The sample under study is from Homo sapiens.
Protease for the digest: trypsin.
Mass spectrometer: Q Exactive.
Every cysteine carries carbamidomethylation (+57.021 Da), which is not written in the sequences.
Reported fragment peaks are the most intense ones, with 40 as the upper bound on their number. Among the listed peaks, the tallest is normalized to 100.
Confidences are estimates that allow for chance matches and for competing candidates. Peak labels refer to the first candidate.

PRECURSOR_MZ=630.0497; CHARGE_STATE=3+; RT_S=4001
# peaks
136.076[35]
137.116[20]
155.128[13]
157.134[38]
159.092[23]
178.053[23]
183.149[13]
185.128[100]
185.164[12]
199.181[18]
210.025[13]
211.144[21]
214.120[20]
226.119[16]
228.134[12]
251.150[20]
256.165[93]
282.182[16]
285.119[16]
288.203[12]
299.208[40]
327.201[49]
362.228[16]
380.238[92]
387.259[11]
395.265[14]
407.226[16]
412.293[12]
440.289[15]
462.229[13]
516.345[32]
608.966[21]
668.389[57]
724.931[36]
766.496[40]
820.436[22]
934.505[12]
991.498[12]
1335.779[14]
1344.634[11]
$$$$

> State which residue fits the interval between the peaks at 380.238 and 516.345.
Here the gap is 136.107, a match for lysine (K) with a heavy SILAC label with its residue mass of 136.109.

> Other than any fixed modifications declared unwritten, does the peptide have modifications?
Yes: a heavy SILAC label on K15 and a heavy SILAC label on K19.

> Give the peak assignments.
| m/z | ion |
|---|---|
| 155.128 | y1 |
| 380.238 | y4 |
| 516.345 | y5 |
| 1335.779 | y13 |
| 668.389 | y13^2 |
| 724.931 | y14^2 |
| 185.128 | b2 |
| 256.165 | b3 |
| 327.201 | b4 |
| 440.289 | b5 |
| 766.496 | b9 |
| 137.116 | y1-H2O |
| 362.228 | y4-H2O |
| 157.134 | a2 |
| 299.208 | a4 |
| 412.293 | a5 |
| 214.120 | internal AAA |
| 226.119 | internal PGA |
| 228.134 | internal LGG |
| 251.150 | internal IH |
| 387.259 | internal HIK[Label:13C(6)15N(2)] |

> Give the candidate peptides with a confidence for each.
LAAAILGGVDQIHIK[Label:13C(6)15N(2)]PGAK[Label:13C(6)15N(2)]
Probability: 99%

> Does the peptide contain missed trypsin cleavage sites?
Zero missed sites.

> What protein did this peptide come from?
rRNA 2'-O-methyltransferase fibrillarin (FBL, P22087), residues 144 to 162.

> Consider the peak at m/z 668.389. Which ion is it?
The peak at m/z 668.389 is the ion y13^2, which here means the last 13 residues (GGVDQIHIKPGAK), charge 2+.

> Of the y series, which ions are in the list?
y1, y4, y5, y13 and y14.